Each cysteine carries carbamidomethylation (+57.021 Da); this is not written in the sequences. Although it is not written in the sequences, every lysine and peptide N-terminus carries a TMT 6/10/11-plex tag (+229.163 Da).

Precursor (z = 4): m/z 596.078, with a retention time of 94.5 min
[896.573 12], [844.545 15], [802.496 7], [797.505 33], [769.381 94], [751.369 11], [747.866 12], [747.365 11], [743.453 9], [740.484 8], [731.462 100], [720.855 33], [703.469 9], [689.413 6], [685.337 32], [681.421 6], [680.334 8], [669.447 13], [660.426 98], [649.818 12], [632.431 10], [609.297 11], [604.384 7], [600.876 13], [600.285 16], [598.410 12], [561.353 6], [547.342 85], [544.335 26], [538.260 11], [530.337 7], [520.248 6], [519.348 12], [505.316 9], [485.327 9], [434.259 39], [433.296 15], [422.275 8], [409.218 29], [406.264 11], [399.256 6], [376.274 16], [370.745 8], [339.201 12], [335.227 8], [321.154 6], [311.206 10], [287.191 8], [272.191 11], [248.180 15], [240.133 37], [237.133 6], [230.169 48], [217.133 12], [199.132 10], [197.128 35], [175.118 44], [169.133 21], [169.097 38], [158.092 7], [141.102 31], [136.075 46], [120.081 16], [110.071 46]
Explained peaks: 175.118 is y1+ +R | 409.218 is y3+ +AY | 538.260 is y4+ +E | 609.297 is y5+ +A | 680.334 is y6+ +A | 751.369 is y7+ +A | 600.285 is y11++ | 649.818 is y12++ +V | 685.337 is y13++ +A | 720.855 is y14++ +A | 769.381 is y15++ +P | 287.191 is b1+ +G | 434.259 is b2+ +F | 547.342 is b3+ +L | 660.426 is b4+ +L | 731.462 is b5+ +A | 844.545 is b6+ +L | 158.092 is y1-NH3+ | 321.154 is y2-NH3+ | 520.248 is y4-H2O+ | 406.264 is a2+ | 519.348 is a3+ | 632.431 is a4+ | 703.469 is a5+ | 141.102 is int PA-CO | 169.097 is int PA | 240.133 is int PAA | 339.201 is int PAAV | 120.081 is immonium F | 136.075 is immonium Y | 230.169 is tag ion
Peptide candidates:
1) GFLLALPAAVVTPEAAAEAYR + a sodium ion in place of a proton (+21.982 Da) (site open): 0.90
Protein match: Phosphatidylinositol 3-kinase regulatory subunit beta (Pik3r2, O08908)
Position in protein: 176-196
Taxon: Mus musculus
Measured neutral mass: 2380.283 Da

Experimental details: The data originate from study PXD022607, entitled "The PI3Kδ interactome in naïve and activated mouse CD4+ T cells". The sample originates from Mus musculus. Conditions of this sample: material: CD4+ T cell blasts; extract: streptavidin affinity purification; mixed: p110δ-AviTag vs control pull-down, unstimulated vs TCR-stimulated. Protease used: trypsin. Recorded with HCD fragmentation (instrument: Q Exactive Plus).